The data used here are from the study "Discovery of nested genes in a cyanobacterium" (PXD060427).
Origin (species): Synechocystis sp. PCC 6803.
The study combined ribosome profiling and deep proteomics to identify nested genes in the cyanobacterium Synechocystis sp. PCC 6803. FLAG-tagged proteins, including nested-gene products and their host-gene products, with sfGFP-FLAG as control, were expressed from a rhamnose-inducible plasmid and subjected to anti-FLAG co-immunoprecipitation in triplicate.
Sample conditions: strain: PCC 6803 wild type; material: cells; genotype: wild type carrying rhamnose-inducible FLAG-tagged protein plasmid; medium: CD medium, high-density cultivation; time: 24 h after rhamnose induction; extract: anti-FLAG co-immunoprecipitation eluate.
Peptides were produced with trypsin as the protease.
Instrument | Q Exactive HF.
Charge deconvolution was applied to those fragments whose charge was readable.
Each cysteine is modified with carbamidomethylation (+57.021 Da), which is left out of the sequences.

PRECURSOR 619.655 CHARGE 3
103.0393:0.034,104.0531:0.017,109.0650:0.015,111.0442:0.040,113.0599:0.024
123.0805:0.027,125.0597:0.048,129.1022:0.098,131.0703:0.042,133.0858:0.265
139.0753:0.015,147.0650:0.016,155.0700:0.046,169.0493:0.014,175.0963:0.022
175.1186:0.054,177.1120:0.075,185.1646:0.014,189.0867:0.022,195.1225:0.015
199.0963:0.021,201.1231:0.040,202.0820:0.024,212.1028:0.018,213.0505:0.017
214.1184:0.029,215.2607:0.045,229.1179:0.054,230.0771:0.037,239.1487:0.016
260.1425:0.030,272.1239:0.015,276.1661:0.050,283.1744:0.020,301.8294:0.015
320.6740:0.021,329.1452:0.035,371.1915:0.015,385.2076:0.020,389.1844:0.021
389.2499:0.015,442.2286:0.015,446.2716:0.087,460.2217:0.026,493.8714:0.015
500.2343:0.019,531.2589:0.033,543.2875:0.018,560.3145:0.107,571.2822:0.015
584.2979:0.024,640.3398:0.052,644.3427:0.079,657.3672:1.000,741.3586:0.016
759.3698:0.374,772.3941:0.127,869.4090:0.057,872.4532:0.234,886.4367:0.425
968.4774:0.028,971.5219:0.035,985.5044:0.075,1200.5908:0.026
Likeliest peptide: MKEAALDIVNDPNGITR (high)
Mods: none
Formula: C78H133N23O27S
Theoretical neutral mass: 1855.9462 Da
Bond coverage: 15 of 16
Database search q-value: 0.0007
Neutral mass: 1855.943 Da
Peak annotations:
- 104.0531: Imm-M
- 175.1186: y1
- 201.1231: internal LD-CO
- 202.0820: internal ND-CO
- 212.1028: internal PN
- 214.1184: internal VN
- 229.1179: internal LD
- 230.0771: internal ND
- 260.1425: b2
- 272.1239: internal EAA
- 276.1661: y2
- 320.6740: y6-NH3^2
- 329.1452: internal VND
- 371.1915: internal AALD
- 385.2076: internal EAAL
- 389.1844: b3
- 389.2499: y3
- 442.2286: internal DIVN
- 446.2716: y4
- 460.2217: b4
- 531.2589: b5
- 543.2875: b10^2
- 560.3145: y5
- 640.3398: y6-NH3
- 644.3427: b6
- 657.3672: y6
- 741.3586: b7-H2O
- 759.3698: b7
- 772.3941: y7
- 869.4090: y8-NH3
- 872.4532: b8
- 886.4367: y8
- 968.4774: y9-NH3
- 971.5219: b9
- 985.5044: y9
- 1200.5908: b11